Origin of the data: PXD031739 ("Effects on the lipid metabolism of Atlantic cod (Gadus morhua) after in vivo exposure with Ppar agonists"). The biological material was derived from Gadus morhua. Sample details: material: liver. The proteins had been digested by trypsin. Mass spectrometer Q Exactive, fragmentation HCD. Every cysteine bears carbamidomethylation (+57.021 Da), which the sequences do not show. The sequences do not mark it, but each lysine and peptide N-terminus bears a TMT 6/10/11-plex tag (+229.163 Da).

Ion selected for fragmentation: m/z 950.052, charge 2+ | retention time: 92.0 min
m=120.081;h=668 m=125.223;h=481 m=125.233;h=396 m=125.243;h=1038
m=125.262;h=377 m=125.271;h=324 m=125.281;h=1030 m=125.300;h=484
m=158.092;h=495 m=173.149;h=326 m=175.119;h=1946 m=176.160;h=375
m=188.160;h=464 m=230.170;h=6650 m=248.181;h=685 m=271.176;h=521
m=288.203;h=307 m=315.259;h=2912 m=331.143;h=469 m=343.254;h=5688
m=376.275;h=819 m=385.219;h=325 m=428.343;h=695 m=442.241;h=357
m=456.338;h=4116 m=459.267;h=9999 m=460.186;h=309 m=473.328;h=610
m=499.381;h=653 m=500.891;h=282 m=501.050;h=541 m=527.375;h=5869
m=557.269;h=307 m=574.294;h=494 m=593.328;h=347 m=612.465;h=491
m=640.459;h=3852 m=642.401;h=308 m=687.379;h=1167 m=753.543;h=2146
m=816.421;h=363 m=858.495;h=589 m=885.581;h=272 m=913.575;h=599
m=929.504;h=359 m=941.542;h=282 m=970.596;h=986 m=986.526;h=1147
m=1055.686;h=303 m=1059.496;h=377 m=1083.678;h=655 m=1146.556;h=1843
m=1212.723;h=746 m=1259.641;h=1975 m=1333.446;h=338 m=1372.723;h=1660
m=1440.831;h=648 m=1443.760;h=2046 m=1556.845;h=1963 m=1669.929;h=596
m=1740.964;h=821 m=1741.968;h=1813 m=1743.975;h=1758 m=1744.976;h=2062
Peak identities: 175.12 [y1 +R], 288.20 [y2 +L], 459.27 [y4 +GN], 574.29 [y5 +N[+0.9840]], 687.38 [y6 +L], 816.42 [y7 +E], 929.50 [y8 +L], 986.53 [y9 +G], 1146.56 [y10 +C], 1259.64 [y11 +L], 1372.72 [y12 +L], 1443.76 [y13 +A], 1556.85 [y14 +L], 343.25 [b1 +L], 456.34 [b2 +L], 527.38 [b3 +A], 640.46 [b4 +L], 753.54 [b5 +L], 913.58 [b6 +C], 970.60 [b7 +G], 1083.68 [b8 +L], 1212.72 [b9 +E], 1440.83 [b11 +LN[+0.9840]], 158.09 [y1-NH3], 271.18 [y2-NH3], 385.22 [y3-NH3], 442.24 [y4-NH3], 557.27 [y5-NH3], 315.26 [a1], 428.34 [a2], 499.38 [a3], 612.47 [a4], 885.58 [a6], 1055.69 [a8], 941.54 [parent-NH3²⁺], 331.14 [int. LCG], 460.19 [int. CGLE], 230.17 [tag ion]
Proposed sequence: LLALLCGLELN[+0.9840]GNLR (0.99)
Monoisotopic mass: 1898.0862 Da
Matched intensity: 79%
Observed mass: 1898.089 Da
Residues whose order the peaks leave open: G12-N13